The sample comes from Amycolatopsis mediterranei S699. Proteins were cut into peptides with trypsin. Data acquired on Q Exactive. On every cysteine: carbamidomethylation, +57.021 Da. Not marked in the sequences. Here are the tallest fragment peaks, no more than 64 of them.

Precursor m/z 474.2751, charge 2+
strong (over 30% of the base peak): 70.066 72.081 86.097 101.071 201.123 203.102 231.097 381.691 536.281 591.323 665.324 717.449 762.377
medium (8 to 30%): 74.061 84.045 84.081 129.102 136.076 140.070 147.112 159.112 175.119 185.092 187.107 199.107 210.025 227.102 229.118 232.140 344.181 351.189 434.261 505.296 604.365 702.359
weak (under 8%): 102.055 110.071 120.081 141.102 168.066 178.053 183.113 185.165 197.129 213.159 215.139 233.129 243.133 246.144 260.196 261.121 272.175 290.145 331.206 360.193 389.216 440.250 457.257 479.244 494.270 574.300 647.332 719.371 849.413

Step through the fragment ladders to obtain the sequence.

Converting the precursor at m/z 474.2751 (2+) to neutral mass gives 946.536 Da.

y ions, from the C-terminus, starting at water plus a proton (19.018):
y1 147.112: +128.094 = K
y2 260.196: +113.084 = L/I
y4 434.261: +174.065 = perhaps S + S
y5 505.296: +71.035 = A
y6 604.365: +99.069 = V
y7 717.449: +113.084 = L/I
Whole peptide (MH+) minus the last y ion: 230.09 = a gap (could be E + T, or M + V, in either order)

From the N-terminus, the b series, with one proton (1.007) as its origin:
b2 231.097: +230.090 = a gap (could be E + T, or M + V, in either order)
b3 344.181: +113.084 = L/I

That gives <gap 230.090>LVA<gap 174.065>LK; these steps do not settle the rest. L stands for leucine or isoleucine, which have the same mass.

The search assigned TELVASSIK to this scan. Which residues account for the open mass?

TE accounts for the 230.090 gap (calc. 230.090).
SS accounts for the 174.065 gap (calc. 174.064).
Total: 946.534 Da calculated, 946.536 Da from the precursor.

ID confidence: confident
Explained peaks: Imm-V = 72.081 | a1 = 74.061 | Imm-E-H2O = 84.045 | Imm-K-NH3 = 84.081 | Imm-L/I = 86.097 | Imm-E = 102.055 | y1-H2O = 129.102 | y1 = 147.112 | a2 = 203.102 | b2 = 231.097 | y2 = 260.196 | b3 = 344.181 | y4 = 434.261 | y5 = 505.296 | y6 = 604.365 | y7 = 717.449